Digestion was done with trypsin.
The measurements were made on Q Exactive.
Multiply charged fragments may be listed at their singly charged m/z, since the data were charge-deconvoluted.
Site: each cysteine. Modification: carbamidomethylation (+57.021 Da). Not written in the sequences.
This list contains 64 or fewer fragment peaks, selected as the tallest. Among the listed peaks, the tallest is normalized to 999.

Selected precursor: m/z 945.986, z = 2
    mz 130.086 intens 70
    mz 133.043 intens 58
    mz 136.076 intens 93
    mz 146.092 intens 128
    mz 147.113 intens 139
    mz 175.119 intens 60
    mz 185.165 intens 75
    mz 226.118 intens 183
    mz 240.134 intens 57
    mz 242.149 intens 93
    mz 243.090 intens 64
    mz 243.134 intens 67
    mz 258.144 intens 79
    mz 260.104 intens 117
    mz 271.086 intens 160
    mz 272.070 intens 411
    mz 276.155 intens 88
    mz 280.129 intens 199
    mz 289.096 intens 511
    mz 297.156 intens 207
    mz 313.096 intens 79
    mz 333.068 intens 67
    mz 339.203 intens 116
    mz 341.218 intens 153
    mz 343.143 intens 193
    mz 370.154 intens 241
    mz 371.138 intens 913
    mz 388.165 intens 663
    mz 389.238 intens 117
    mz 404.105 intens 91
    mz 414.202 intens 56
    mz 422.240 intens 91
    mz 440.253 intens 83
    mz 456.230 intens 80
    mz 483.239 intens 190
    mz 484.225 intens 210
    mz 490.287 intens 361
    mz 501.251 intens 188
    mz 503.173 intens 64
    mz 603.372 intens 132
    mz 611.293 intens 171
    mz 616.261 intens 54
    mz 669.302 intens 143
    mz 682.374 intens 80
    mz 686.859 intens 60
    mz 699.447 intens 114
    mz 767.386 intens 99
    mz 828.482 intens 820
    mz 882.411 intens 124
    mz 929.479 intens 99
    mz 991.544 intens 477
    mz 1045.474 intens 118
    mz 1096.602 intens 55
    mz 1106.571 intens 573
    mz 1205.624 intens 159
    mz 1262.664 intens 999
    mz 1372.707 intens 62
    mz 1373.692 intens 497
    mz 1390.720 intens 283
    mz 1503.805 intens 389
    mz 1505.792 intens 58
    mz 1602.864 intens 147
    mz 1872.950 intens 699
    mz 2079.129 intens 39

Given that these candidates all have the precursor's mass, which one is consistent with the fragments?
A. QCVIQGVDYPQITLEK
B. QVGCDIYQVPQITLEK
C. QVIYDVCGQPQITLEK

QCVIQGVDYPQITLEK, listed as A. Matched b and y ion counts: 15 for A, 6 for B and 7 for C.

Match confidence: near certain, 99%
Annotation: [(130.09, "y1-NH3"), (133.04, "C(cam) immonium"), (136.08, "Y immonium"), (147.11, "y1"), (226.12, "int(PQ)"), (242.15, "int(IQ)"), (243.13, "int(LE)"), (258.14, "y2-H2O"), (260.10, "int(CV)"), (271.09, "b2-H2O"), (272.07, "b2-NH3"), (276.16, "y2"), (289.10, "b2"), (339.20, "int(PQI)"), (341.22, "int(VIQ)"), (370.15, "b3-H2O"), (371.14, "b3-NH3"), (388.17, "b3"), (389.24, "y3"), (440.25, "int(PQIT)"), (483.24, "b4-H2O"), (484.23, "b4-NH3"), (490.29, "y4"), (501.25, "b4"), (603.37, "y5"), (611.29, "b5-H2O"), (669.30, "b6-NH3"), (682.37, "int(PQITLE)"), (686.86, "y12-H2O 2+"), (767.39, "b7-H2O"), (828.48, "y7"), (882.41, "b8-H2O"), (991.54, "y8"), (1045.47, "b9-H2O"), (1106.57, "y9"), (1262.66, "y11"), (1372.71, "y12-H2O"), (1373.69, "y12-NH3"), (1390.72, "y12"), (1503.81, "y13"), (1602.86, "y14")]